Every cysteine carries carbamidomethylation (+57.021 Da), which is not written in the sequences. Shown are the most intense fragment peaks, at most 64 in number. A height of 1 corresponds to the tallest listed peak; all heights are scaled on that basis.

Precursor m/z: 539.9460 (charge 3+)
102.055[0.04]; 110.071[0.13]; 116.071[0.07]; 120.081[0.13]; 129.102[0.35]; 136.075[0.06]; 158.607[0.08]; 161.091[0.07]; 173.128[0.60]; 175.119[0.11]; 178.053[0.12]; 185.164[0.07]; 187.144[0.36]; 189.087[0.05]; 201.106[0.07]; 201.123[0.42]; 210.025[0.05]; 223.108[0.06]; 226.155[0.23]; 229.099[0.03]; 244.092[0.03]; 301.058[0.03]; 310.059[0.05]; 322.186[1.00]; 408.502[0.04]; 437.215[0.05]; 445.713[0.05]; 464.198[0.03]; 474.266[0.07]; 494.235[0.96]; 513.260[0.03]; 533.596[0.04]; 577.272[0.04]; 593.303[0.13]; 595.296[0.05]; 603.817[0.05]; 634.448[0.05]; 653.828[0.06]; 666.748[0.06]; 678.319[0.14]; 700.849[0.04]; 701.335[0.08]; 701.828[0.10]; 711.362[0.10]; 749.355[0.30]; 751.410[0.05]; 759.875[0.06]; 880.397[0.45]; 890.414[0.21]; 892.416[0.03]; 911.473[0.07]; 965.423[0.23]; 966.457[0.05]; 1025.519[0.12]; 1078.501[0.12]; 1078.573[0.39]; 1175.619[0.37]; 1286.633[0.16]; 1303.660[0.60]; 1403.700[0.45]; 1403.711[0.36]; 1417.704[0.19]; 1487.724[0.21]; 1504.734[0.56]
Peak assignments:
- 175.119: y1
- 322.186: y2
- 437.215: y3
- 494.235: y4
- 593.303: y5
- 965.423: y8
- 1078.501: y9
- 603.817: y10++
- 1303.660: y11
- 1417.704: y12
- 1504.734: y13
- 201.123: b2
- 911.473: b8
- 1025.519: b9
- 513.260: b9++
- 595.296: y10-NH3++
- 1286.633: y11-NH3
- 700.849: y12-NH3++
- 1487.724: y13-NH3
- 173.128: a2
- 226.155: internal PK
- 244.092: internal EN
- 711.362: internal PKIEEN
- 102.055: imm(E)
- 120.081: imm(F)
Suggested sequence: ISNPKIEENVGDFR - 99%
Formula: C70H112N20O24
Calculated mass: 1616.8158 Da
Precursor mass error: +0.2 ppm
Share of listed intensity explained: 55%
Backbone bonds with an ion: 12 of 13
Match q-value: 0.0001

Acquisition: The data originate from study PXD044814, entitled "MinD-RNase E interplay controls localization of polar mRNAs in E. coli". The specimen is from Escherichia coli. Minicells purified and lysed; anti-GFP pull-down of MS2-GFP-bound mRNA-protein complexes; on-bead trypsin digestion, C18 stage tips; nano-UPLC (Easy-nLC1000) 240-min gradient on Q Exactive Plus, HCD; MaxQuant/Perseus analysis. Experimental condition: strain: chi1488 (minicell-producing); material: minicells (cell poles); extract: anti-GFP pull-down of MS2-GFP-bound RNA, on-bead tryptic digest. Digestion of the proteins employed trypsin. Instrument = Q Exactive Plus. Processing: isotope clusters collapsed and converted to charge 1; other peaks left as measured.